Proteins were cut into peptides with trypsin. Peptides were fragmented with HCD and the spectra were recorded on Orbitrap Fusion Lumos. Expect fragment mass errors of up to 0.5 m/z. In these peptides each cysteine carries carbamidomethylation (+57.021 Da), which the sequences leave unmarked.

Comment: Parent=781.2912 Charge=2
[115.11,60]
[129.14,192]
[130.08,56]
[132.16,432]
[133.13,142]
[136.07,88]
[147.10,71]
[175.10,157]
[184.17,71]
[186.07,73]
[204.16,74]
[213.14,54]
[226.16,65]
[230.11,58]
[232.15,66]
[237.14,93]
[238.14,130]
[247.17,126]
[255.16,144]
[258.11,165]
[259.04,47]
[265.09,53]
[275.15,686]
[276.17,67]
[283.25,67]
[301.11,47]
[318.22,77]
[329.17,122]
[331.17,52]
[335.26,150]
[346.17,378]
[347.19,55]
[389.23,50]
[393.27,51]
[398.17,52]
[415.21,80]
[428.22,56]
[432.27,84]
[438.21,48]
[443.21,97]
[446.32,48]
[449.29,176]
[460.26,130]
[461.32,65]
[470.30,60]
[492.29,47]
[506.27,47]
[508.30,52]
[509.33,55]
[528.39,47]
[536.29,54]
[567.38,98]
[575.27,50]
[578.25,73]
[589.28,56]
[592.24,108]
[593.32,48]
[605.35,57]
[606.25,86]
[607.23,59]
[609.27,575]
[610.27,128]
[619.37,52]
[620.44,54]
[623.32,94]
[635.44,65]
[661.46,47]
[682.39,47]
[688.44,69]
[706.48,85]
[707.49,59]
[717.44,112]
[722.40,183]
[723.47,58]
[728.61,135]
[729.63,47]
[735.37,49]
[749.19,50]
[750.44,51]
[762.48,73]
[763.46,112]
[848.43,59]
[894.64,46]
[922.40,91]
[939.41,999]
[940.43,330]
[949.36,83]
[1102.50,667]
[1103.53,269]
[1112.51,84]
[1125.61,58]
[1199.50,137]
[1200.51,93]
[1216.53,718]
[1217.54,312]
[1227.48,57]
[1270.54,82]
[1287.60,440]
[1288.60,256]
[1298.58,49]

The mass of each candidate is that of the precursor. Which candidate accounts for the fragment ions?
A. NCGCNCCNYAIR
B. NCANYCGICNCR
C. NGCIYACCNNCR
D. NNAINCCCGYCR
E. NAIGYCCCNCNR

Final answer: B, NCANYCGICNCR.

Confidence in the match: confident, 99%
Fragment ions:
175.10,y1
335.26,y2
449.29,y3
609.27,y4
722.40,y5
939.41,y7
470.30,y7^2
1102.50,y8
1216.53,y9
1287.60,y10
275.15,b2
346.17,b3
460.26,b4
623.32,b5
1227.48,b10
592.24,y4-17
922.40,y7-17
1270.54,y10-17
258.11,b2-17
329.17,b3-17
443.21,b4-17
605.35,b5-18
606.25,b5-17
247.17,a2
432.27,a4 or y3-17
1199.50,y9-17 or a10
136.07,imm. Y
593.32,y4-17 iso1
610.27,y4 iso1
723.47,y5 iso1
940.43,y7 iso1
1103.53,y8 iso1
1217.54,y9 iso1
1288.60,y10 iso1